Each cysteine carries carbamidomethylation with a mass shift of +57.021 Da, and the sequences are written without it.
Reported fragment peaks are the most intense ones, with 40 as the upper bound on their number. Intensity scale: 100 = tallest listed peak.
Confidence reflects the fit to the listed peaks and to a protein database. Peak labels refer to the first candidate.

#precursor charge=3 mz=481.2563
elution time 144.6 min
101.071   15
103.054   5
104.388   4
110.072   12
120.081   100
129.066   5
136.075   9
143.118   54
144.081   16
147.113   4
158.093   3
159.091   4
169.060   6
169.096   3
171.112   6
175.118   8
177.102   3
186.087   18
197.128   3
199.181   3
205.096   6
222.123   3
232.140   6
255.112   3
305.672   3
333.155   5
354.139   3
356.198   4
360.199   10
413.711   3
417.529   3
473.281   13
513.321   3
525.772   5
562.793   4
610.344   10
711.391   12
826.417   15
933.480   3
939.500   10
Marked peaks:
175.118: y1
232.140: y2
360.199: y3
473.281: y4
610.344: y5
305.672: y5²⁺
711.391: y6
356.198: y6²⁺
826.417: y7
413.711: y7²⁺
939.500: y8
562.793: y10²⁺
171.112: b2
158.093: y1-NH3
525.772: y9-NH3²⁺
143.118: a2
177.102: int FG-CO
186.087: int GQ
205.096: int FG
333.155: int FGQ
354.139: int DTH
101.071: immonium Q
110.072: immonium H
120.081: immonium F
Candidate: GLFGQLDTHLQGR (high, 99%)
Modified residues: none; Mass error: -0.2 ppm; Protein match: Glutathione S-transferase (gst, A0ABR4RJA4); Location: 134-146; Taxon: Bordetella bronchiseptica; Measured neutral mass: 1440.747 Da

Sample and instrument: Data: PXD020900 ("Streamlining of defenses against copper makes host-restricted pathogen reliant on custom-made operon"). Sample origin: Bordetella bronchiseptica. The peptides come from proteins digested with trypsin. Which instrument? Q Exactive.